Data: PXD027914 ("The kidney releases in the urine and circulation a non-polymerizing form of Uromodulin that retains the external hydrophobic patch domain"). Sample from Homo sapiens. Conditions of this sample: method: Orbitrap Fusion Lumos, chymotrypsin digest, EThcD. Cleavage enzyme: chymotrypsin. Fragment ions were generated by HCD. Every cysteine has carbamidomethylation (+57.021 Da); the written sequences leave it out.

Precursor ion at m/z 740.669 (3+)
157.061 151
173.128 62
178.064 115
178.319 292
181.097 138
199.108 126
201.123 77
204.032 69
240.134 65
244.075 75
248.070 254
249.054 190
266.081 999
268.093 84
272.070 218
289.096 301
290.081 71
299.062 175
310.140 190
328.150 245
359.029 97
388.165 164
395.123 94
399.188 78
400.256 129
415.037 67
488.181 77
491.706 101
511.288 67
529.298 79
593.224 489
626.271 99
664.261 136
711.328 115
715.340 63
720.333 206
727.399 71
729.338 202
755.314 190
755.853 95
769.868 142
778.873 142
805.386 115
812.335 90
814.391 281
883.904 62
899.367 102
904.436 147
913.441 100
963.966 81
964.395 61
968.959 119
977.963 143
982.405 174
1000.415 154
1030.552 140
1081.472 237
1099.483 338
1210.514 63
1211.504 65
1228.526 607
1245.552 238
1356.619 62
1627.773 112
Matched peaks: y2 +CS = 266.081, y3 +E = 395.123, y5 +PT = 593.224, y6 +A = 664.261, b2 +CQ = 289.096, b3 +V = 388.165, b5 +TH = 626.271, b6 +E = 755.314, b7 +G = 812.335, b8 +S = 899.367, b9 +T = 1000.415, b10 +V = 1099.483, b11 +E = 1228.526, b12 +K = 1356.619, b13 2+ +T = 729.338, b14 2+ +V = 778.873, b15 +A = 1627.773, b15 2+ = 814.391, b17 2+ +PT = 913.441, b18 2+ +E = 977.963, y2-H2O = 248.070, b2-NH3 = 272.070, b9-H2O = 982.405, b9-H2O 2+ = 491.706, b10-H2O = 1081.472, b11-H2O = 1210.514, b11-NH3 = 1211.504, b13-H2O 2+ = 720.333, b14-H2O 2+ = 769.868, b15-H2O 2+ = 805.386, b17-H2O 2+ = 904.436, b18-H2O 2+ = 968.959, internal-VT-CO = 173.128, internal-PT-H2O = 181.097, internal-PT = 199.108, internal-VT = 201.123, internal-EC = 290.081, internal-PTE-H2O = 310.140, internal-PTE = 328.150, internal-APTE = 399.188, internal-KTVA = 400.256, internal-PTEC = 488.181
ID: CQVTHEGSTVEKTVAPTECS
Posterior probability: 99%
Share of listed intensity explained: 76%; Bond coverage: 15 of 19; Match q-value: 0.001; Observed mass: 2218.985 Da; Order not shown by the fragments: C1-Q2, T4-H5, P16-T17, C19-S20